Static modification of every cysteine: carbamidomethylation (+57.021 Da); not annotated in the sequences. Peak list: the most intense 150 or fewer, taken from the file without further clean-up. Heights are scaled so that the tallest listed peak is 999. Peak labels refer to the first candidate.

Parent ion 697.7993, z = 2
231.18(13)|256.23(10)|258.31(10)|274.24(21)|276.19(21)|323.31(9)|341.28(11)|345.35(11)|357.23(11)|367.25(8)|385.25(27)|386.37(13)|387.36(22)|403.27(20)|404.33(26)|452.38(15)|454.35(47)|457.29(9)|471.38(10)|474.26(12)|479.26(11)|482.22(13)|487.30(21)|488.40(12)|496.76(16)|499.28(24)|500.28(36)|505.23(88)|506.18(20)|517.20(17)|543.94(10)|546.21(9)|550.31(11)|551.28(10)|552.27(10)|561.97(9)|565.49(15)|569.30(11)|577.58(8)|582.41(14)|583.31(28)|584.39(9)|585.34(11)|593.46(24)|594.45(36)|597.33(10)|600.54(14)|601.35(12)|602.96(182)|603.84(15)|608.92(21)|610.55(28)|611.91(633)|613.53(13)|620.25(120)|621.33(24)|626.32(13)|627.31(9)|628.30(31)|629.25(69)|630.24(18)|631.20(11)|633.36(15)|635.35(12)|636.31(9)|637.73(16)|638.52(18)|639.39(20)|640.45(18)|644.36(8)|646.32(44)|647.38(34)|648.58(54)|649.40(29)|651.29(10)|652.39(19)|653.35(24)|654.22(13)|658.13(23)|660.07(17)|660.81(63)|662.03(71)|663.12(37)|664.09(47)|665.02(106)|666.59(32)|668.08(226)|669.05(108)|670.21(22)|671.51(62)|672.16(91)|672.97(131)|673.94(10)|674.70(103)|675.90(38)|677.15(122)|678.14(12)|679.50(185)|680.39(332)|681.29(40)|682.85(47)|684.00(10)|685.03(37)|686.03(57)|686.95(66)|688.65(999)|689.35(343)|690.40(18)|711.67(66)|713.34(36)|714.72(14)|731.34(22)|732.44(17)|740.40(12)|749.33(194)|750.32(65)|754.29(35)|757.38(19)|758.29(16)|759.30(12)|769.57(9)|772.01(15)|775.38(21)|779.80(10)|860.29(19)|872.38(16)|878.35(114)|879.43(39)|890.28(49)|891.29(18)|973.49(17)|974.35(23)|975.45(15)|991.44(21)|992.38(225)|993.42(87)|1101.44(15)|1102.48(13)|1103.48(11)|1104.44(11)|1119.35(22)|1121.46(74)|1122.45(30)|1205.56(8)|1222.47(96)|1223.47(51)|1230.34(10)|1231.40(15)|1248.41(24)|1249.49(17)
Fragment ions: 276.19 [y2 +EK], 404.33 [y3 +Q], 505.23 [y4 +T], 620.25 [y5 +D], 749.33 [y6 +E], 878.35 [y7 +E], 992.38 [y8 +N], 1121.46 [y9 +E], 1222.47 [y10 +T], 611.91 [y10++], 274.24 [b3 +TAT], 403.27 [b4 +E], 646.32 [b6 +NE], 775.38 [b7 +E], 890.28 [b8 +D], 991.44 [b9 +T], 1119.35 [b10 +Q], 1248.41 [b11 +E], 487.30 [y4-H2O], 731.34 [y6-H2O], 602.96 [y10-H2O++], 385.25 [b4-H2O], 499.28 [b5-H2O], 500.28 [b5-NH3], 628.30 [b6-H2O], 629.25 [b6-NH3], 688.65 [prec-H2O++], 506.18 [y4 M+1], 621.33 [y5 M+1], 630.24 [b6-NH3 M+1], 750.32 [y6 M+1], 879.43 [y7 M+1], 891.29 [b8 M+1], 993.42 [y8 M+1], 1122.45 [y9 M+1], 1223.47 [y10 M+1], 1249.49 [b11 M+1]
Proposed sequence: TATENEEDTQEK
Certainty: 0.99
Lower-ranked matches: none
Mods: none
Molecular formula: C54H87N15O28
Calculated monoisotopic mass: 1393.5845 Da
Neutral mass: 1393.584 Da
Order taken from the database: T1-A2

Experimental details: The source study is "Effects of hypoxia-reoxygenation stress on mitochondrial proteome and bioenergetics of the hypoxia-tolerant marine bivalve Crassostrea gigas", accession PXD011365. The material is from Magallana gigas. Sample details: material: gill mitochondria; extract: phosphoprotein-enriched mitochondrial proteins. The sample was digested using trypsin. The fragment scans are low resolution (about ±0.5 m/z).